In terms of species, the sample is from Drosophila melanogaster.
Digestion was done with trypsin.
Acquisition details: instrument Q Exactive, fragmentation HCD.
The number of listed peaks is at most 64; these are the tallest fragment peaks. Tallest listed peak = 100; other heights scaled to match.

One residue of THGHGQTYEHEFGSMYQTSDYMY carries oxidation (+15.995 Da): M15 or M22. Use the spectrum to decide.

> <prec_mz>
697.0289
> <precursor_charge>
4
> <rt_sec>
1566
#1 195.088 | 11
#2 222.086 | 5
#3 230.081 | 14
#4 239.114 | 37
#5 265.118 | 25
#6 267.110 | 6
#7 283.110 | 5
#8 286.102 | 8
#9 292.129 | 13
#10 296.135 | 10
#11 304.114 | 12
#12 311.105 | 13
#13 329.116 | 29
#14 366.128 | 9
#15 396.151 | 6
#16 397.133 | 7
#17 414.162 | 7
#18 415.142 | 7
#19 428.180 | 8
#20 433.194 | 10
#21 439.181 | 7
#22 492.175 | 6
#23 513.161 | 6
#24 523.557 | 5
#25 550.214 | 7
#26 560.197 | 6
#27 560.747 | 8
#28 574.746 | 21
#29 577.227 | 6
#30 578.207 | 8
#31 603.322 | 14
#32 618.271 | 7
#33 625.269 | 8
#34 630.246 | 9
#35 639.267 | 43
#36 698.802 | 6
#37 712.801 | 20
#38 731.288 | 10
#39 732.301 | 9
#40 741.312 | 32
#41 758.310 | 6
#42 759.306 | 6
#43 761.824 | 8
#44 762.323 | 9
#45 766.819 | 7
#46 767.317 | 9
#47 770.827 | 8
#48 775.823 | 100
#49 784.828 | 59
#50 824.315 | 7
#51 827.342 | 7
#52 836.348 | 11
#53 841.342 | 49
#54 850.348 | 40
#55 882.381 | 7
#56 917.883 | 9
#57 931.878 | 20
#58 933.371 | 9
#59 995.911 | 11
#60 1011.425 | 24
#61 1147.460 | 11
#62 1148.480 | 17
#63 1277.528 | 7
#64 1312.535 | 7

The site is M22, and the peptide is written THGHGQTYEHEFGSMYQTSDYM[Oxidation]Y. Take y2 at 329.116, b15^2+ at 850.348 and b16^2+ at 931.878: this evidence fits M22 and not M15.

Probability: 99%
Fragment assignments: {"329.116": "y2", "492.175": "y3", "239.114": "b2", "296.135": "b3", "433.194": "b4", "618.271": "b6", "882.381": "b8", "1011.425": "b9", "1148.480": "b10", "574.746": "b10^2+", "1277.528": "b11", "639.267": "b11^2+", "712.801": "b12^2+", "741.312": "b13^2+", "784.828": "b14^2+", "523.557": "b14^3+", "850.348": "b15^2+", "931.878": "b16^2+", "995.911": "b17^2+", "1147.460": "b20^2+", "265.118": "y2-CH4SO", "311.105": "y2-H2O", "428.180": "y3-CH4SO", "731.288": "y6-CH4SO", "732.301": "b13-H2O^2+", "775.823": "b14-H2O^2+", "841.342": "b15-H2O^2+", "195.088": "internal HG", "267.110": "internal EH", "286.102": "internal TSD-H2O", "292.129": "internal YQ", "304.114": "internal TSD", "366.128": "internal SDY", "396.151": "internal EHE", "513.161": "internal SDYM[Oxidation]"}